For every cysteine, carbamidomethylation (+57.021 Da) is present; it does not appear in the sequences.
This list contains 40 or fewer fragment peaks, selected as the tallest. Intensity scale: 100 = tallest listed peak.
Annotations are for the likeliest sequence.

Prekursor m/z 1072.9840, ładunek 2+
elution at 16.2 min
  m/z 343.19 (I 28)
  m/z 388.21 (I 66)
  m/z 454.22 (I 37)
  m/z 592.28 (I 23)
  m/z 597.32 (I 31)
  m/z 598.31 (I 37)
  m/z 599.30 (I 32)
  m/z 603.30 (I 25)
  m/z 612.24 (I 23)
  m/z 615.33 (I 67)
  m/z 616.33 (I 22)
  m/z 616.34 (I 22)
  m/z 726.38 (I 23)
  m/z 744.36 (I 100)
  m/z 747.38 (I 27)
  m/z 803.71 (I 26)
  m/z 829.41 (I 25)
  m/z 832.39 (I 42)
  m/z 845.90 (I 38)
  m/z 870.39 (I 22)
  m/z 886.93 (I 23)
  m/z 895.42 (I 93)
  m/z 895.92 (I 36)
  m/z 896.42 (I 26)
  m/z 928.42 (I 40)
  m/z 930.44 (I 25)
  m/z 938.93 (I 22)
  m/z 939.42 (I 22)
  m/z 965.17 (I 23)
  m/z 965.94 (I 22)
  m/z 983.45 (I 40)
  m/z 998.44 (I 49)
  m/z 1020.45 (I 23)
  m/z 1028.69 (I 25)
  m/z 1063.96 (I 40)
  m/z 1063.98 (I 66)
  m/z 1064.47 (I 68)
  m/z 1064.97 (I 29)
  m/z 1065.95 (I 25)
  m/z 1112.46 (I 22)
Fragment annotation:
y6+: 599.30
y8+: 870.39
y10+: 998.44
b4+: 388.21
b7+: 615.33
b8+: 744.36
b18++: 845.90
b19++: 895.42
b20++: 938.93
b7-H2O+: 597.32
b7-NH3+: 598.31
b8-H2O+: 726.38
p-H2O++: 1064.47
b7+ M+1: 616.33
Best candidate: TNATGAVESTSQAGDRGSVSSY
How sure: 90%
Mods: none
Matched intensity: 47%
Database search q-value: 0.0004
Neutral mass: 2143.953 Da
Residues whose order the peaks leave open: T1-T4, G5-V7, S9-Q12, A13-G14, D15-R16, G17-S18, S21-Y22

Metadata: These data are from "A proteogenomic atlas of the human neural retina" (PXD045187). Sample source (organism): Homo sapiens. Sample details: material: neural retina; clinical group: healthy (no visual impairment). Protein digestion was performed with chymotrypsin. Analysis was carried out on timsTOF Pro 2. Fragment tolerance: 0.5 m/z.